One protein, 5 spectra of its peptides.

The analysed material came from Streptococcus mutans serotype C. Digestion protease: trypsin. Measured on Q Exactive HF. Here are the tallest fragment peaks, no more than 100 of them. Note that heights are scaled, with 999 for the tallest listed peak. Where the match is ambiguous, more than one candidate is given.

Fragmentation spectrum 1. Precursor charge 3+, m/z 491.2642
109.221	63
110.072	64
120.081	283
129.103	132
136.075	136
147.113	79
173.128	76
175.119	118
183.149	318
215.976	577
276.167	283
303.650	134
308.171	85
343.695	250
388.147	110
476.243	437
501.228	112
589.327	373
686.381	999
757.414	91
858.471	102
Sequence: ISGAGDITAPIAETR (prob. 99%)
Marked peaks: a2 = 173.128; y1 = 175.119; y2 = 276.167; y6++ = 343.695; y4 = 476.243; b6 = 501.228; y5 = 589.327; y6 = 686.381; y7 = 757.414; y8 = 858.471

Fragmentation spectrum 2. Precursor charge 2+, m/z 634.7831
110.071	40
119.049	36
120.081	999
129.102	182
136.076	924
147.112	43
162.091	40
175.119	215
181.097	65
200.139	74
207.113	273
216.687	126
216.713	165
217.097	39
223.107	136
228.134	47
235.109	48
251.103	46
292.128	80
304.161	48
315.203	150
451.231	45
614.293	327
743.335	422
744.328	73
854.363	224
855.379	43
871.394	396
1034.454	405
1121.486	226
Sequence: FSYQEYFER (prob. 99%)
Marked peaks: Imm-F = 120.081; Imm-Y = 136.076; y1 = 175.119; a2 = 207.113; b2-H2O = 217.097; int SY-CO = 223.107; b2 = 235.109; int SY = 251.103; int YQ = 292.128; y2 = 304.161; y3 = 451.231; y4 = 614.293; y5 = 743.335; y6-NH3 = 854.363; y6 = 871.394; y7 = 1034.454; y8 = 1121.486

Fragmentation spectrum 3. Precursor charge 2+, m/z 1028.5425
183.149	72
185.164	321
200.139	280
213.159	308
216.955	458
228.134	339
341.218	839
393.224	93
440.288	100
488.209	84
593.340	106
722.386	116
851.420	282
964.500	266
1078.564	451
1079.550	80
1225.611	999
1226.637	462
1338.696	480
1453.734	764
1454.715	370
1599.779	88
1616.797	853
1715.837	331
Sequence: IVQVYDIFNLEESLFAR (prob. 99%)
Marked peaks: a2 = 185.164; int VQ-CO = 200.139; b2 = 213.159; int VQ = 228.134; b3 = 341.218; y3 = 393.224; b4 = 440.288; y5 = 593.340; y6 = 722.386; y7 = 851.420; y8 = 964.500; y9 = 1078.564; y10 = 1225.611; y11 = 1338.696; y12 = 1453.734; y13-NH3 = 1599.779; y13 = 1616.797; y14 = 1715.837

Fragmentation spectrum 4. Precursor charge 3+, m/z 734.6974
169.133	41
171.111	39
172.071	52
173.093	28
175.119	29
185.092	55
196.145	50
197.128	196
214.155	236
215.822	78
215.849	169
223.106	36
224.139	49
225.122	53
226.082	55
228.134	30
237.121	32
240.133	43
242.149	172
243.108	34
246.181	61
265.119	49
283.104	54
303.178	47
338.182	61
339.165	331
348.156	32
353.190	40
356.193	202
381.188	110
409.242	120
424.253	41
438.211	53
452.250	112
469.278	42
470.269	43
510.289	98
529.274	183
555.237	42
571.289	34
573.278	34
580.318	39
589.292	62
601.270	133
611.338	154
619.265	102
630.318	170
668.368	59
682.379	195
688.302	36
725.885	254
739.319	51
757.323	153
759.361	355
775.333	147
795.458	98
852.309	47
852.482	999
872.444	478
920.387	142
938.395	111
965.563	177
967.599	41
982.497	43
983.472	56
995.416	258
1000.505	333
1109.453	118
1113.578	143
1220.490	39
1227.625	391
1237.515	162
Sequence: TAAHGYSSYGNQIGLATTYVK (prob. 99%)
Marked peaks: int IG = 171.111; int GN = 172.071; b2 = 173.093; int TY-CO = 237.121; int NQ = 243.108; y2 = 246.181; int TY = 265.119; a4 = 353.190; b4 = 381.188; y3 = 409.242; b5 = 438.211; y4 = 510.289; b11++ = 555.237; a6 = 573.278; b6 = 601.270; y5 = 611.338; b12++ = 619.265; y6 = 682.379; b7 = 688.302; b8-H2O = 757.323; b8 = 775.333; y7 = 795.458; y8 = 852.482; b9-H2O = 920.387; b9 = 938.395; y9 = 965.563; b10 = 995.416; b11 = 1109.453; b12-NH3 = 1220.490; b12 = 1237.515
Likely also present: QINLQIETPEAGR (2+, m/z 734.89): y1 = 175.119; b2 = 242.149; y3 = 303.178; b3 = 356.193; b4 = 469.278; y5 = 529.274; y6 = 630.318; y7 = 759.361; y8 = 872.444; y9 = 1000.505; y10 = 1113.578; y11 = 1227.625

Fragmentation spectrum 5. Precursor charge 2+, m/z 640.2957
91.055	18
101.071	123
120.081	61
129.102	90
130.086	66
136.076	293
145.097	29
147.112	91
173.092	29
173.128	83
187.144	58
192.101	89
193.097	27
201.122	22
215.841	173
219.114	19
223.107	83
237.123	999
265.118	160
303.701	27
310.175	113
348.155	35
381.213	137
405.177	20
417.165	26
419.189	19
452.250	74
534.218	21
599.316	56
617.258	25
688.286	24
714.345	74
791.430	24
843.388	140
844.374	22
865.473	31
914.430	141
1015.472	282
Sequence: TYTAEDFAAYK (prob. 99%)
Marked peaks: Imm-F = 120.081; y1-H2O = 129.102; y1-NH3 = 130.086; Imm-Y = 136.076; int TA-CO = 145.097; y1 = 147.112; int TA = 173.092; int FA = 219.114; a2 = 237.123; b2 = 265.118; y2 = 310.175; b3-H2O = 348.155; y3 = 381.213; int DFAA = 405.177; b4-H2O = 419.189; y4 = 452.250; y5 = 599.316; y6 = 714.345; y7 = 843.388; y8 = 914.430; y9 = 1015.472

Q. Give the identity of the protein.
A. Phosphoribosylformylglycinamidine synthase (IGS65_007835, A0AAX1K1G7).

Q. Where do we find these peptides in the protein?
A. IVQVYDIFNLEESLFAR (38-54), TYTAEDFAAYK (174-184), ISGAGDITAPIAETR (361-375), TAAHGYSSYGNQIGLATTYVK (387-407), FSYQEYFER (740-748).

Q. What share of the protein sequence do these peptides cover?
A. Coverage by residue: 73 of 1241 (6%).